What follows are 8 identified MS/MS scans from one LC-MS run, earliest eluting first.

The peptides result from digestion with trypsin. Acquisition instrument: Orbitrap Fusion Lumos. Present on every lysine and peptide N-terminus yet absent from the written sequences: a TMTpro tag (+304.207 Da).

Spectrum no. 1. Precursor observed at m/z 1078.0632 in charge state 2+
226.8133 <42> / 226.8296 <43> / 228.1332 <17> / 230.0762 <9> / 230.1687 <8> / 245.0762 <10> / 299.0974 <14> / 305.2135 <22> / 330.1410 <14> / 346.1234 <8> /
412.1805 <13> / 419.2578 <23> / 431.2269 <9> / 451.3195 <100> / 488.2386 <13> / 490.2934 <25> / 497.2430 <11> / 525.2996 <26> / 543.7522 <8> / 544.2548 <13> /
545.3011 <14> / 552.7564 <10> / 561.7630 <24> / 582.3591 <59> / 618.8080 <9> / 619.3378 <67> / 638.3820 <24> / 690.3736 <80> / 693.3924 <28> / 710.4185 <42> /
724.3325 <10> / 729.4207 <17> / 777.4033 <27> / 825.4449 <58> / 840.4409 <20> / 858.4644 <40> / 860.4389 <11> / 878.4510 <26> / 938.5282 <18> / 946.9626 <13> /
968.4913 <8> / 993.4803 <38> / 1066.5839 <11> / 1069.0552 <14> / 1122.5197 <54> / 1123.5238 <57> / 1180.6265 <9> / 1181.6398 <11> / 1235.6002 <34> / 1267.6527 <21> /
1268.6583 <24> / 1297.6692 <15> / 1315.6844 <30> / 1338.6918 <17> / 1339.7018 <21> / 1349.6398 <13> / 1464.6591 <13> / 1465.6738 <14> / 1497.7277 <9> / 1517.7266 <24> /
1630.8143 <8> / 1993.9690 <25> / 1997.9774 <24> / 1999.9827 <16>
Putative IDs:
1) GYISDQLTDEAIGVVDR - 99%
Chemical formula: C87[13C]7H152N22[15N]2O33
Assigned peaks:
305.2135: whole tag
525.2996: b(2)
545.3011: y(5)
638.3820: b(3)
729.4207: y(7)
840.4409: b(5)
858.4644: y(8)
968.4913: b(6)
1069.0552: p-H2O²⁺
1297.6692: b(9)
1315.6844: y(12)
1497.7277: b(11)
1517.7266: y(14)
1630.8143: y(15)
Apparently also in the isolation window: NAEASTDELNDSLNLASNQLDQMK, charge 3, m/z 1077.21; its peaks: y(1) 451.3195, b(2) 490.2934, y(2) 582.3591, b(3) 619.3378, b(4) 690.3736, y(3) 710.4185, b(5) 777.4033, y(4) 825.4449, b(6) 878.4510, y(5) 938.5282, b(7) 993.4803, y(6) 1066.5839, b(8) 1122.5197, y(7) 1180.6265, b(9) 1235.6002, y(8) 1267.6527, y(9) 1338.6918, b(10) 1349.6398

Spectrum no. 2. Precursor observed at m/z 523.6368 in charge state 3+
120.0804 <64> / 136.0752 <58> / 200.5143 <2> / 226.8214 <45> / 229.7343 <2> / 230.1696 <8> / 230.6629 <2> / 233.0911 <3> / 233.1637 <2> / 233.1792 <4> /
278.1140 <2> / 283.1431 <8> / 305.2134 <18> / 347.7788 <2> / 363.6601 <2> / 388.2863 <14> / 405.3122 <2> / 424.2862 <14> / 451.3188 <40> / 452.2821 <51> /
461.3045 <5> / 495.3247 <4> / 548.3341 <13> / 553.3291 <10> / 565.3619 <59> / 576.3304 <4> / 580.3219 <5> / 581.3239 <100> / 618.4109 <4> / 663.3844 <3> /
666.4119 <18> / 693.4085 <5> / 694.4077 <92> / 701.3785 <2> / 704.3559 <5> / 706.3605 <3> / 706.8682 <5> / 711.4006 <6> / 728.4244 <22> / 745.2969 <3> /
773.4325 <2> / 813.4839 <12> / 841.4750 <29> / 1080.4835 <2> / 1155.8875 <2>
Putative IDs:
1) FELFYNK - 98%
Chemical formula: C64[13C]14H115N11[15N]4O18
Assigned peaks:
120.0804: immonium F
136.0752: immonium Y
278.1140: int YN
305.2134: whole tag
424.2862: a(1)
451.3188: y(1)
452.2821: b(1)
548.3341: y(2)-NH3
553.3291: a(2)
565.3619: y(2)
581.3239: b(2)
666.4119: a(3)
694.4077: b(3)
711.4006: y(3)-NH3
728.4244: y(3)
813.4839: a(4)
841.4750: b(4)

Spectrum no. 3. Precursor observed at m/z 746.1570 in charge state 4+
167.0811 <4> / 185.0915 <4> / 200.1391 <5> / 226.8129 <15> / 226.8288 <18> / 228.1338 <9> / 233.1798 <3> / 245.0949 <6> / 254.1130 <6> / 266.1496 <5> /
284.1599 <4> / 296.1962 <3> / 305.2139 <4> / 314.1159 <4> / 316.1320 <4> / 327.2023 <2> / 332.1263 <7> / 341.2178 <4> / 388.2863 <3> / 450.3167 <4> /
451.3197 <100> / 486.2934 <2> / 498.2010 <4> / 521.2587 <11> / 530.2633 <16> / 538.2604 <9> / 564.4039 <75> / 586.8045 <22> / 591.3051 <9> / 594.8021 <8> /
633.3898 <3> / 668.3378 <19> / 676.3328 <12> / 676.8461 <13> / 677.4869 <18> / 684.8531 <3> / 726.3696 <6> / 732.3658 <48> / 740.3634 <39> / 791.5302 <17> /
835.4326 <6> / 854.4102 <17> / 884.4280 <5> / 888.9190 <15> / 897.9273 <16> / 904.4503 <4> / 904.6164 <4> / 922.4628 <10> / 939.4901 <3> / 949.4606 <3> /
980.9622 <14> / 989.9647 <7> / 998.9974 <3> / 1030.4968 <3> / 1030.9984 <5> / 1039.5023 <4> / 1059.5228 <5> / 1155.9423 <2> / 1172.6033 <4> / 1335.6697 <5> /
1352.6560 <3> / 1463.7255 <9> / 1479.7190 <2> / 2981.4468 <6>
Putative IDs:
1) GNDMISHLYQPM(ox)SPSVLNLIK - 99%
Chemical formula: C120[13C]14H219N29[15N]4O38S2
Assigned peaks:
167.0811: int SP-H2O
185.0915: int SP
200.1391: int LN-CO
228.1338: int LN
245.0949: int PM(ox)
266.1496: int PSV-H2O
284.1599: int PSV
305.2139: whole tag
314.1159: int PM(ox)S-H2O
327.2023: int VLN
332.1263: int PM(ox)S
341.2178: int LNL
451.3197: y(1)
521.2587: b(7)-H2O²⁺
530.2633: b(7)²⁺
564.4039: y(2)
586.8045: b(8)²⁺
591.3051: b(3)
668.3378: b(9)²⁺
677.4869: y(3)
732.3658: b(10)²⁺
791.5302: y(4)
835.4326: b(5)
854.4102: b(12)²⁺
888.9190: b(13)-H2O²⁺
897.9273: b(13)²⁺
904.4503: b(6)-H2O
904.6164: y(5)
922.4628: b(6)
980.9622: b(15)-H2O²⁺
989.9647: b(15)²⁺
1030.4968: b(16)-H2O²⁺
1030.9984: b(16)-NH3²⁺
1039.5023: b(16)²⁺
1059.5228: b(7)
1172.6033: b(8)
1335.6697: b(9)
1463.7255: b(10)

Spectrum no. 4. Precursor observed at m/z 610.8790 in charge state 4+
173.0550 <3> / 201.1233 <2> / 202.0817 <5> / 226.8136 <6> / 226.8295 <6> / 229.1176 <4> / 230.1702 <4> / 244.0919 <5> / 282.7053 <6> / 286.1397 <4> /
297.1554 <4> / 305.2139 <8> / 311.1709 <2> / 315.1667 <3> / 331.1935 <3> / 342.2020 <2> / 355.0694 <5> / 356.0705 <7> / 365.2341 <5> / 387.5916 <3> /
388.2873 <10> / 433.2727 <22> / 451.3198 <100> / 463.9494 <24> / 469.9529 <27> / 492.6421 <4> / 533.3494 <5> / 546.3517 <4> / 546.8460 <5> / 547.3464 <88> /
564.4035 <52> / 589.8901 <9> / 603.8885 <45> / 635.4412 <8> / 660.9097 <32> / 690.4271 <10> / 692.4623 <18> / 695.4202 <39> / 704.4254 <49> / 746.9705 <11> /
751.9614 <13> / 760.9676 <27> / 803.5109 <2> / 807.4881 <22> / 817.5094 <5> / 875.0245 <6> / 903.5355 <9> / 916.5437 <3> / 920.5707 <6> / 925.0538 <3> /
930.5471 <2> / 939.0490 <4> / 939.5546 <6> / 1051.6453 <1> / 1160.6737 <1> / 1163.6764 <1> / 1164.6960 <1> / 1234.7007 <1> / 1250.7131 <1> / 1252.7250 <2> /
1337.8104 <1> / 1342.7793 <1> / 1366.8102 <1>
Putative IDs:
1) QLDKLNSLLDGALK - 99%
Chemical formula: C91[13C]21H193N21[15N]6O31
Assigned peaks:
173.0550: int DG
201.1233: int SL
202.0817: int NS
229.1176: int LD
244.0919: int DGA
282.7053: y(2)²⁺
286.1397: int LDG
297.1554: int LNS-H2O
305.2139: whole tag
315.1667: int LNS
342.2020: int LLD
433.2727: b(1)
451.3198: y(1)
546.3517: b(2)
547.3464: b(4)²⁺
564.4035: y(2)
603.8885: b(5)²⁺
635.4412: y(3)
660.9097: b(6)²⁺
692.4623: y(4)
695.4202: b(7)-H2O²⁺
704.4254: b(7)²⁺
751.9614: b(8)-H2O²⁺
760.9676: b(8)²⁺
807.4881: y(5)
817.5094: b(9)²⁺
875.0245: b(10)²⁺
903.5355: b(11)²⁺
920.5707: y(6)
930.5471: b(12)-NH3²⁺
939.0490: b(12)²⁺
939.5546: y(12)-NH3²⁺

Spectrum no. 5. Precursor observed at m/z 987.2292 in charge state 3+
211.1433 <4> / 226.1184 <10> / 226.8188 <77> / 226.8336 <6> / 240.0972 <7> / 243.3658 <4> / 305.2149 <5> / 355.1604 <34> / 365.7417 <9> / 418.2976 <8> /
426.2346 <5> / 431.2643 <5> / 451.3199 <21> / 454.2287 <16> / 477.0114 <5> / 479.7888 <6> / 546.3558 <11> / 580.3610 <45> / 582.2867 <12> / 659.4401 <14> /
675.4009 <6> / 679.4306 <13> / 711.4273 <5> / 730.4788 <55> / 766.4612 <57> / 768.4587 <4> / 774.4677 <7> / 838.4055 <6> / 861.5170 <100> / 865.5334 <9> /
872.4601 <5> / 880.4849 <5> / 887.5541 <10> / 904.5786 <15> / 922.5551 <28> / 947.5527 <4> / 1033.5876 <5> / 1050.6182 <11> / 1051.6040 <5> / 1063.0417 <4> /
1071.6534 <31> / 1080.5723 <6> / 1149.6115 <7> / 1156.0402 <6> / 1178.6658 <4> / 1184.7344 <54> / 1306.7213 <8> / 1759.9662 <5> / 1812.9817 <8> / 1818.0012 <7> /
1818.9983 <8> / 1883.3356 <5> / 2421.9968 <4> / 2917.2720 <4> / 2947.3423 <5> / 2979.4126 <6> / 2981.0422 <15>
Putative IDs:
1) LQLAMPLLP(ox)QEVQQQGVSVEK - 99%
Chemical formula: C119[13C]14H225N29[15N]4O39S
Assigned peaks:
211.1433: int PL
305.2149: whole tag
418.2976: b(1)
451.3199: y(1)
546.3558: b(2)
580.3610: y(2)
659.4401: b(3)
679.4306: y(3)
730.4788: b(4)
766.4612: y(4)
861.5170: b(5)
865.5334: y(5)
922.5551: y(6)
1033.5876: y(7)-NH3
1050.6182: y(7)
1071.6534: b(7)
1178.6658: y(8)
1184.7344: b(8)
1306.7213: y(9)

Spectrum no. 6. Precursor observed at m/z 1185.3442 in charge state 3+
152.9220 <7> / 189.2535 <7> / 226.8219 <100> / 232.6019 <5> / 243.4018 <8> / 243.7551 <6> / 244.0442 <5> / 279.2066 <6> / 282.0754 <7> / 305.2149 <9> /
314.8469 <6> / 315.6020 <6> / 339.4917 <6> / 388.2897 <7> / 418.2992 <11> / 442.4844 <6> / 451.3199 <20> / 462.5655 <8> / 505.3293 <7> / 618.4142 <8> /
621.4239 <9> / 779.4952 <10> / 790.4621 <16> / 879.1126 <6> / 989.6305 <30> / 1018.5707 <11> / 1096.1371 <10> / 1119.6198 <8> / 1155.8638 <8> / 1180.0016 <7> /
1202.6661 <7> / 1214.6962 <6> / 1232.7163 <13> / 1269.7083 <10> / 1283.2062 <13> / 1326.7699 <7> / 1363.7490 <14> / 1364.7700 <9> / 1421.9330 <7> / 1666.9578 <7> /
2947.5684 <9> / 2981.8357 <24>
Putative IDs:
1) LSLGDLDTLMPQDMINAKPISAAVK - 99%
Chemical formula: C139[13C]21H272N32[15N]6O46S2
Assigned peaks:
305.2149: whole tag
418.2992: b(1)
451.3199: y(1)
505.3293: b(2)
618.4142: b(3)
621.4239: y(3)
779.4952: y(5)
790.4621: b(5)
989.6305: y(7)
1018.5707: b(7)
1096.1371: y(15)²⁺
1119.6198: b(8)
1214.6962: b(9)-H2O
1232.7163: b(9)
1283.2062: b(18)²⁺
1363.7490: b(10)
1421.9330: y(8)

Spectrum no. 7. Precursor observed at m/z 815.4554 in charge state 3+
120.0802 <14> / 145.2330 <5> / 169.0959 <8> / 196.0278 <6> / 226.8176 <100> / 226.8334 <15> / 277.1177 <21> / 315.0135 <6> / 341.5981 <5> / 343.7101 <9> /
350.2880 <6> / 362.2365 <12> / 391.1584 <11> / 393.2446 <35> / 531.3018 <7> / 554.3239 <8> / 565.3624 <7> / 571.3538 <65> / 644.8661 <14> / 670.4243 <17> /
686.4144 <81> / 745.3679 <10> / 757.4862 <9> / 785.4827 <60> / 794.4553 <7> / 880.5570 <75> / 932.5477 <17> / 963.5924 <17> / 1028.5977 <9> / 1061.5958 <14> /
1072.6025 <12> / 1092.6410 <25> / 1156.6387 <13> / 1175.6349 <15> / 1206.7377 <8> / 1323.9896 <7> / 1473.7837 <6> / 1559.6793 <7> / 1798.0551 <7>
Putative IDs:
1) GPLNVFENIEM(ox)PLVPVLSR - 99%
Chemical formula: C105[13C]7H183N25[15N]2O31S
Assigned peaks:
120.0802: immonium F
277.1177: int FE
362.2365: b(1)
391.1584: int FEN
554.3239: y(5)-NH3
571.3538: y(5)
670.4243: y(6)
686.4144: b(4)
757.4862: a(5)
785.4827: b(5)
880.5570: y(8)
932.5477: b(6)
963.5924: y(9)-CH4SO
1061.5958: b(7)
1092.6410: y(10)-CH4SO
1156.6387: y(10)
1175.6349: b(8)

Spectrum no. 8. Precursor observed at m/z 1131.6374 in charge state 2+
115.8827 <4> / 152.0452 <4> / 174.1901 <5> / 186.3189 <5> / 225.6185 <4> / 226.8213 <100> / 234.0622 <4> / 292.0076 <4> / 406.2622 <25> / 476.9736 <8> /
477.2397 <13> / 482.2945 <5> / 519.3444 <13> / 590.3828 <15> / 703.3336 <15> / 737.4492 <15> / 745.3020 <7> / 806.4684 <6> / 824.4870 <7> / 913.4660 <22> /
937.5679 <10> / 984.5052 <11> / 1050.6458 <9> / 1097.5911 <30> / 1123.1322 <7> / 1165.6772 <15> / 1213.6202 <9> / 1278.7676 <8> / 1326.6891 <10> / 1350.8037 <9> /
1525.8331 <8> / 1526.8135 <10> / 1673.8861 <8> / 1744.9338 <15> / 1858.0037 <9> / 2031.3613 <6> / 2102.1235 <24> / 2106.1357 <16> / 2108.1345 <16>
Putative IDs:
1) TIAFSLLDLAPIPEGSSAR - 99%
Chemical formula: C96[13C]7H169N23[15N]2O31
Assigned peaks:
406.2622: b(1)
477.2397: y(5)
519.3444: b(2)
590.3828: b(3)
703.3336: y(7)
737.4492: b(4)
806.4684: b(5)-H2O
824.4870: b(5)
913.4660: y(9)
937.5679: b(6)
984.5052: y(10)
1050.6458: b(7)
1097.5911: y(11)
1123.1322: p-NH3²⁺
1165.6772: b(8)
1278.7676: b(9)
1525.8331: y(15)